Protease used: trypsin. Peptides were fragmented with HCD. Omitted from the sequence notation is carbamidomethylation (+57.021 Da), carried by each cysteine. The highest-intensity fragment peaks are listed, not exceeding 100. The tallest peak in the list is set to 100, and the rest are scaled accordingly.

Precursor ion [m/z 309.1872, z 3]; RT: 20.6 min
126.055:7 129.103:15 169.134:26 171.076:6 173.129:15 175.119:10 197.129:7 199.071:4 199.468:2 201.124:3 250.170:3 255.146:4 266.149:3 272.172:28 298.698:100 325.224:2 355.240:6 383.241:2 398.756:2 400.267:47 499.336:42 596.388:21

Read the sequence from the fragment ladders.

The precursor ion (m/z 309.1872, charge 3+) has a neutral mass of 924.540 Da.

With water plus a proton (19.018) as the starting point, the y ladder from the C-terminus reads:
y1 175.119: +156.101 = R
y2 272.172: +97.053 = P
y3 400.267: +128.095 = K
y4 499.336: +99.069 = V
y5 596.388: +97.052 = P
Taking the last y ion from MH+ leaves 329.16 = an unread stretch

What the steps support is [329.16]PVKPR; they leave the rest open.

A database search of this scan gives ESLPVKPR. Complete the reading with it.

ESL weighs 329.159, for the gap of 329.16.
Its calculated mass is 924.539 Da, and the precursor gives 924.540.

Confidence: 99%
Identified fragments: internal PV-CO 169.134 | internal SL-CO 173.129 | y1 175.119 | internal PV 197.129 | b2-H2O 199.071 | y5³⁺ 199.468 | internal SL 201.124 | y4²⁺ 250.170 | y2-NH3 255.146 | y2 272.172 | y5²⁺ 298.698 | internal PVK 325.224 | y6²⁺ 355.240 | y3-NH3 383.241 | y7²⁺ 398.756 | y3 400.267 | y4 499.336 | y5 596.388